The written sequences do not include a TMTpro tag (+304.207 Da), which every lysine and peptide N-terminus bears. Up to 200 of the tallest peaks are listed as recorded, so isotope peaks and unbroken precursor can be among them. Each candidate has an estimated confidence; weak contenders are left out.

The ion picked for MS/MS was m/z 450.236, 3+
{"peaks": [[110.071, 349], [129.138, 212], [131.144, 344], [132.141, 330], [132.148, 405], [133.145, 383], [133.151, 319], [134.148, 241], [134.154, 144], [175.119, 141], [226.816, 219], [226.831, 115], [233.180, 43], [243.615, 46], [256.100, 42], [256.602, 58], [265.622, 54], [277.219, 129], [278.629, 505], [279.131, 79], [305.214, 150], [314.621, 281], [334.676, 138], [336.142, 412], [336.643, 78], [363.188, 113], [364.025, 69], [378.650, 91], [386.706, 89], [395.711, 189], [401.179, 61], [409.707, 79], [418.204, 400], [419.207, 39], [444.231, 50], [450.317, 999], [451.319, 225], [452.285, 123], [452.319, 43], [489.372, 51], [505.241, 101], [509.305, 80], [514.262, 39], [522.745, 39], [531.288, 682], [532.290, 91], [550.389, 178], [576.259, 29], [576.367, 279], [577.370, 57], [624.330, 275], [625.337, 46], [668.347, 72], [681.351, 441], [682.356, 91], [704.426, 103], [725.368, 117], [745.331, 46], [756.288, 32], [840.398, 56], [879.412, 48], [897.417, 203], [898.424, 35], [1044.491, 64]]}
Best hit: FGDGHLNER
Confidence: 99%
Modified residues: only the fixed ones
Molecular formula: C52[13C]7H90N16[15N]2O18
Theoretical neutral mass: 1347.6856 Da
Intensity explained: 57%
Bond coverage: 7 of 8
Order not fixed by the main ion series: N7-E8
Annotated peaks:
ion	m/z
H immonium	110.071
reporter ion	129.138
reporter ion	131.144
reporter ion	132.141
reporter ion	132.148
reporter ion	133.145
reporter ion	133.151
reporter ion	134.148
reporter ion	134.154
y1	175.119
tag ion	305.214
y5++	334.676
y6++	363.188
y3-NH3	401.179
b5++	409.707
y3	418.204
y3 M+1	419.207
parent-H2O+++	444.231
b1	452.285
b2	509.305
y4-NH3	514.262
y4	531.288
y4 M+1	532.290
b3	624.330
b3 M+1	625.337
y5	668.347
b4	681.351
b4 M+1	682.356
y6	725.368
y7	840.398
y8-H2O	879.412
y8	897.417
y8 M+1	898.424

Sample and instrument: Digestion: trypsin. Instrument for these spectra: Orbitrap Fusion Lumos.